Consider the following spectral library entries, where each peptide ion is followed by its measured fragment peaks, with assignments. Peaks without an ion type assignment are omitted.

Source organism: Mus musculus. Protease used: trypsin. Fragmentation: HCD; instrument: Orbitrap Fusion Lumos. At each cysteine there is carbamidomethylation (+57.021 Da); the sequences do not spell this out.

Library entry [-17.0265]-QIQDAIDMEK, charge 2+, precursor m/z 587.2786
#1 129.102,1.00 y1-18
#2 130.086,0.29 y1-17
#3 147.113,0.58 y1
#4 197.128,0.54 a2
#5 225.124,0.22 b2
#6 258.146,0.20 y2-18
#7 276.156,0.27 y2
#8 353.183,0.33 b3
#9 407.198,0.24 y3
#10 466.215,0.21 y8-18(2+)
#11 468.211,0.56 b4
#12 522.224,0.77 y4
#13 539.252,0.12 b5
#14 635.309,0.33 y5
#15 706.345,0.27 y6
#16 821.372,0.59 y7
#17 932.413,0.14 y8-17
Confidence: 99%

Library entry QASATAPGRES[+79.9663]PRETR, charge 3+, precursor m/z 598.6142
#1 155.081,0.34 internal PG
#2 172.108,0.29 a2
#3 173.092,0.13 internal AT
#4 175.119,0.17 y1
#5 182.092,0.21 b2-18
#6 183.076,0.13 b2-17
#7 200.103,0.32 b2
#8 269.125,0.10 b3-18
#9 270.109,0.13 b3-17
#10 276.167,0.36 y2
#11 287.136,0.12 b3
#12 329.686,0.83 y5(2+)
#13 340.162,0.09 b4-18
#14 442.195,0.10 b5-17
#15 565.957,0.28 p-98(3+)
#16 566.290,0.35 p-98(3+) isotope
#17 583.807,0.59 y10-98(2+)
#18 592.612,0.68 p-18(3+)
#19 592.945,0.82 p-17(3+)
#20 619.325,0.44 y11-98(2+)
#21 624.288,0.11 y10-17(2+)
#22 632.795,0.76 y10(2+)
#23 668.315,0.42 y11(2+)
#24 669.849,0.46 y12-98(2+)
#25 705.366,0.26 y13-98(2+)
#26 718.840,0.48 y12(2+)
#27 727.378,0.13 y6-98
#28 748.884,1.00 y14-98(2+)
#29 754.359,0.24 y13(2+)
#30 784.403,0.22 y15-98(2+)
#31 797.872,0.58 y14(2+)
#32 833.390,0.12 y15(2+)
Confidence: 99%

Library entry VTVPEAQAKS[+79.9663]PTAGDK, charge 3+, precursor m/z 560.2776
#1 147.112,0.18 y1
#2 173.128,0.44 a2
#3 183.112,0.55 b2-18
#4 201.123,0.34 b2
#5 282.181,0.25 b3-18
#6 298.140,0.23 internal PEA
#7 319.161,0.18 y3
#8 390.199,0.14 y4
#9 426.199,0.16 internal PEAQ
#10 460.544,0.20 y13(3+)
#11 497.234,0.15 internal PEAQA
#12 570.289,0.07 y6-18
#13 577.266,0.25 y11(2+)
#14 588.299,0.48 y6
#15 592.798,0.11 y12-98(2+)
#16 625.328,0.16 internal PEAQAK
#17 641.326,1.00 y13-98(2+)
#18 657.320,0.31 y7-98
#19 690.313,0.99 y13(2+)
#20 739.850,0.17 y14(2+)
#21 755.293,0.13 y7
#22 785.406,0.08 y8-98
#23 856.449,0.14 y9-98
#24 954.429,0.19 y9
#25 1055.545,0.14 y11-98
#26 1153.529,0.11 y11
Confidence: 90%

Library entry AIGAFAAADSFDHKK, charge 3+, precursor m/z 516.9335
#1 130.086,0.05 y1-17
#2 147.113,0.10 y1
#3 157.134,1.00 a2
#4 185.129,0.18 b2
#5 191.118,0.10 internal AF-28
#6 219.114,0.13 internal AF
#7 242.151,0.13 b3
#8 266.162,0.06 internal HK
#9 275.209,0.05 y2
#10 276.136,0.30 internal GAF
#11 290.152,0.07 internal AFA
#12 347.174,0.16 internal GAFA
#13 412.269,0.16 y3
#14 509.755,0.10 y9(2+)
#15 527.297,0.06 y4
#16 536.268,0.05 y10-18(2+)
#17 545.275,0.15 y10(2+)
#18 609.804,0.05 y11-18(2+)
#19 618.810,0.11 y11(2+)
#20 673.835,0.06 y13-18(2+)
#21 682.839,0.32 y13(2+)
#22 743.392,0.04 y6-18
#23 761.400,0.20 y6
#24 858.419,0.06 y7-18
#25 876.429,0.23 y7
#26 929.461,0.06 y8-18
#27 947.468,0.42 y8
#28 1000.490,0.05 y9-18
#29 1018.504,0.45 y9
#30 1089.541,0.23 y10
#31 1236.609,0.06 y11
Confidence: 99%